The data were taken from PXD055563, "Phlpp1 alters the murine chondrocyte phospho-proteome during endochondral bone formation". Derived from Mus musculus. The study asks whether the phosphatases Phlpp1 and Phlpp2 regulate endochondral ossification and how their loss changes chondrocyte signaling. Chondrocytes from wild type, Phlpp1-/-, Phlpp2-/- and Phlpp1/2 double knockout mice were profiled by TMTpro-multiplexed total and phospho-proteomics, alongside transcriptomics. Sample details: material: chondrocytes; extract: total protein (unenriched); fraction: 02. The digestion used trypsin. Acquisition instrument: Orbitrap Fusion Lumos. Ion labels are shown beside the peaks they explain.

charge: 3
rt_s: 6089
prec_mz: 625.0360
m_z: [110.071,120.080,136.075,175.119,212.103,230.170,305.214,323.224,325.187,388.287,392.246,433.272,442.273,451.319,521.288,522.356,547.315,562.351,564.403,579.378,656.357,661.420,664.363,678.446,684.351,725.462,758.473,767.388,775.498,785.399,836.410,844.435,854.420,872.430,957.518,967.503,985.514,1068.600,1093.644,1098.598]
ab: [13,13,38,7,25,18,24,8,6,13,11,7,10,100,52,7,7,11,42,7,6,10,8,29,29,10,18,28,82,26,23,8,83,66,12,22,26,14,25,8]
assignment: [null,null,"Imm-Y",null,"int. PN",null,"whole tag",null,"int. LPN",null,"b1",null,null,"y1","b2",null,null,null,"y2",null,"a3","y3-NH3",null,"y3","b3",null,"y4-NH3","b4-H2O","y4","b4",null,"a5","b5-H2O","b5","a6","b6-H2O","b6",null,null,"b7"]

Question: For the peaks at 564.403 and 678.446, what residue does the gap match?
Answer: For a gap of 114.043, the match is asparagine (N), with residue mass 114.043.

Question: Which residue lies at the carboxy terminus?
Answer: K, that is, lysine.

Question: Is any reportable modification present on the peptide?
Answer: Affirmative: a TMTpro tag on the N-terminus and a TMTpro tag on K11.

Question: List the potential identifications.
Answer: (tmtpro)-SEYTSLLPNLK(tmtpro)
Confidence: 99%
Next best: none